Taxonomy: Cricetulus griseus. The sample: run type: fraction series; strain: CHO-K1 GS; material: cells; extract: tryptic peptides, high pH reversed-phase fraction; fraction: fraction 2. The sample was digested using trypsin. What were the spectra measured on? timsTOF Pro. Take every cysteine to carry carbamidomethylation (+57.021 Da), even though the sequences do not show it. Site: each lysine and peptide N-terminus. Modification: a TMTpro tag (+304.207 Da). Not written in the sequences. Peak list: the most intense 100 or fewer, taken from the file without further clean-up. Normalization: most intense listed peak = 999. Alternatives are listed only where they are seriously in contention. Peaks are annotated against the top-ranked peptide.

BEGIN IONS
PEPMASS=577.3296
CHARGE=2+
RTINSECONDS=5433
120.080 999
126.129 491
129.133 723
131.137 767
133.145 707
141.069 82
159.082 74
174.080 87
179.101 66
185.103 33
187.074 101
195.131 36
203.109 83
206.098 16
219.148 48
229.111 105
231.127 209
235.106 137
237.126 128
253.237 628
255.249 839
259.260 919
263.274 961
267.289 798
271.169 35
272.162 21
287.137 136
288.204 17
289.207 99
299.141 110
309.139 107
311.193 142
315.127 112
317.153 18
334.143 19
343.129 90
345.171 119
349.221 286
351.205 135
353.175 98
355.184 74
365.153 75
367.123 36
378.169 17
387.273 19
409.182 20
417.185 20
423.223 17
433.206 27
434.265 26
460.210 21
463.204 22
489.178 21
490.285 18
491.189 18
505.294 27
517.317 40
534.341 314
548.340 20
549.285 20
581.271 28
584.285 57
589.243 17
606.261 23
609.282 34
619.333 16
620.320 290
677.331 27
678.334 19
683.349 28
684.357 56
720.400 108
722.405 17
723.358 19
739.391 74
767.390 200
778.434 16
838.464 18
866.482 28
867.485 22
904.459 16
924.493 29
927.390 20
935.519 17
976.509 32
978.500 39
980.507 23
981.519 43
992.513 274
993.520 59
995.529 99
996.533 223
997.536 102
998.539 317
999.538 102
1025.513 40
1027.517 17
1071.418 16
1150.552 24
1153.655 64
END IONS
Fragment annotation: 288.20: y2 | 387.27: y3 | 534.34: y4 | 720.40: y6 | 434.27: b1 | 505.29: b2 | 620.32: b3 | 767.39: b4 | 517.32: y4-NH3 | 739.39: a4 | 1153.66: precursor | 120.08: Imm-F | 126.13: reporter ion | 129.13: reporter ion | 131.14: reporter ion | 133.15: reporter ion
Putative IDs:
- EADFVLR, strong, 95%
Mods: only the fixed ones; Elemental formula: C46[13C]7H85N11[15N]2O15; Theoretical neutral mass: 1152.6464 Da; Mass error: -1.5 ppm; Share of listed intensity explained: 35%; Bonds covered: 5 of 6; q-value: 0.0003; Stretches of unproven order: L6-R7